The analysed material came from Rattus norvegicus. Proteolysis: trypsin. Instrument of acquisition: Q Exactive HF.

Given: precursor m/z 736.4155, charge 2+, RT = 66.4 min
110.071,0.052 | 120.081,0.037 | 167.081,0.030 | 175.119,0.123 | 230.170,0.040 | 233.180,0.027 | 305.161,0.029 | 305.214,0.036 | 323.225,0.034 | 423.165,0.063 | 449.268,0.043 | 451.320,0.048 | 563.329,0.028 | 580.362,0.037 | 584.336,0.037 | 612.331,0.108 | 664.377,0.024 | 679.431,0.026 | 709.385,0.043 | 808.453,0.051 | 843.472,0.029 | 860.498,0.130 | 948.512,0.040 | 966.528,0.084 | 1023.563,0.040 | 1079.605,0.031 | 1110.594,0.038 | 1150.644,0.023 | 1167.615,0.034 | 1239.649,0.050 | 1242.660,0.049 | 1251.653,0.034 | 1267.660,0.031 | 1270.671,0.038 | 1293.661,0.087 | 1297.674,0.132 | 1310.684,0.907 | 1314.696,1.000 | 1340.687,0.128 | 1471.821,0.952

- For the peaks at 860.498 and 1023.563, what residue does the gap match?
  A gap of 163.065 fits tyrosine (Y), residue mass 163.063.

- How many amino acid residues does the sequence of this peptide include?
  It contains 11 residues.

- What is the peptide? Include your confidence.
  (tmtpro)-GSYPVTGLAFR
Confidence in the match: firm
Also possible: none found

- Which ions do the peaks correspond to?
  175.119 is y1 | 563.329 is y5 | 664.377 is y6 | 860.498 is y8 | 1023.563 is y9 | 1110.594 is y10 | 449.268 is b2 | 612.331 is b3 | 709.385 is b4 | 808.453 is b5 | 966.528 is b7 | 1079.605 is b8 | 1150.644 is b9 | 305.161 is y2-17 | 843.472 is y8-17 | 948.512 is b7-18 | 584.336 is a3 | 1471.821 is prec | 120.081 is immonium F | 305.214 is cleaved tag

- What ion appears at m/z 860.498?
  The peak at m/z 860.498 belongs to y8, i.e. the last 8 residues (PVTGLAFR), charge 1+.

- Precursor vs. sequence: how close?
  Theoretical m/z 736.4151; mass error +0.6 ppm.